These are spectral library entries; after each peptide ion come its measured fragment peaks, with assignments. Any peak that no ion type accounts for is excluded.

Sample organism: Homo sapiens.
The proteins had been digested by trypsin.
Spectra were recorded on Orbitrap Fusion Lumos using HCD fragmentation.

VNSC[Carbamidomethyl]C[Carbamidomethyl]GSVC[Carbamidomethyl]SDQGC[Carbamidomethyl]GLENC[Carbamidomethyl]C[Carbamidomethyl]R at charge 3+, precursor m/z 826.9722
133.042[447] (immonium C(cam))
175.119[256] (y1)
203.066[122] (internal-SD)
214.119[240] (b2)
218.059[135] (internal-C[Carbamidomethyl]G)
248.070[194] (internal-SC[Carbamidomethyl])
318.123[105] (y2-17)
335.149[186] (y2)
465.119[141] (internal-SC[Carbamidomethyl]C[Carbamidomethyl]G)
495.178[222] (y3)
592.200[172] (y4-17)
609.227[756] (y4)
720.258[177] (y5-18)
721.253[128] (y5-17)
738.268[706] (y5)
851.347[263] (y6)
908.373[999] (y7)
1068.399[298] (y8)
1125.427[775] (y9)
1236.451[223] (y10-17)
1253.493[204] (y10)
Match confidence: high, 99%

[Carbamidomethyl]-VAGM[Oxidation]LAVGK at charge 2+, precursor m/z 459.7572
84.080[256] (immonium K-17)
86.096[227] (immonium L/I)
129.102[999] (a1)
130.086[54] (y1-17)
147.113[44] (y1)
187.108[68] (y2-17)
200.139[265] (a2)
204.133[81] (y2)
205.064[55] (internal-GM[Oxidation])
228.133[48] (b2)
276.101[34] (internal-AGM[Oxidation])
303.203[75] (y3)
389.189[52] (internal-AGM[Oxidation]L)
432.187[58] (b4)
487.326[49] (y5)
545.282[47] (b5)
627.385[127] (y7-64)
691.382[130] (y7)
698.417[129] (y8-64)
762.415[78] (y8)
Match confidence: fairly high, 85%